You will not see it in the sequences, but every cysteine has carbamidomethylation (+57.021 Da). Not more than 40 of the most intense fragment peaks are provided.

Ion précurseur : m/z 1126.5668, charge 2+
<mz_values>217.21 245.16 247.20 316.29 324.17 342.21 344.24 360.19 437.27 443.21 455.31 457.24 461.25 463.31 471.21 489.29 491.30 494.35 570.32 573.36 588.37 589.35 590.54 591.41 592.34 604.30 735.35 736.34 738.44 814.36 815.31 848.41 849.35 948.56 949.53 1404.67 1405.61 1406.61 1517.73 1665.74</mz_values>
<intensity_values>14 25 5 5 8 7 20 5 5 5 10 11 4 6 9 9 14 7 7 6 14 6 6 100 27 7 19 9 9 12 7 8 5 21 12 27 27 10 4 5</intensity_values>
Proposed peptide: EDPFVFIPEDDPLFPPIEK[+8.0142]
Estimated confidence: 99%
Molecular formula: C102[13C]6H154N18[15N]2O32
Monoisotopic mass: 2251.1180 Da
Bond coverage: 10 of 18
Protein: RNA cytosine C(5)-methyltransferase NSUN2 (NSUN2, Q08J23)
Protein's organism: Homo sapiens
Order not fixed by the main ion series: E1-D2, P8-D11, P12-L13, P16-K19
Assigned peaks: [(217.21, "a2"), (245.16, "b2"), (324.17, "b3-H2O"), (342.21, "b3"), (461.25, "a4"), (471.21, "b4-H2O"), (489.29, "b4"), (494.35, "y4"), (570.32, "b5-H2O"), (573.36, "y5-H2O"), (588.37, "b5"), (589.35, "b5 M+1"), (591.41, "y5"), (592.34, "y5 M+1"), (735.35, "b6"), (736.34, "b6 M+1"), (738.44, "y6"), (848.41, "b7"), (849.35, "b7 M+1"), (948.56, "y8"), (949.53, "y8 M+1"), (1404.67, "y12"), (1405.61, "y12 M+1"), (1517.73, "y13")]

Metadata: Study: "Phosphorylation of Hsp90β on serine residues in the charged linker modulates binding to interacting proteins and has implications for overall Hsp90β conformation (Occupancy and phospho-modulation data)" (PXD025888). Material from Homo sapiens was analysed. The data come from Orbitrap Fusion. Fragment tolerance: 0.5 m/z.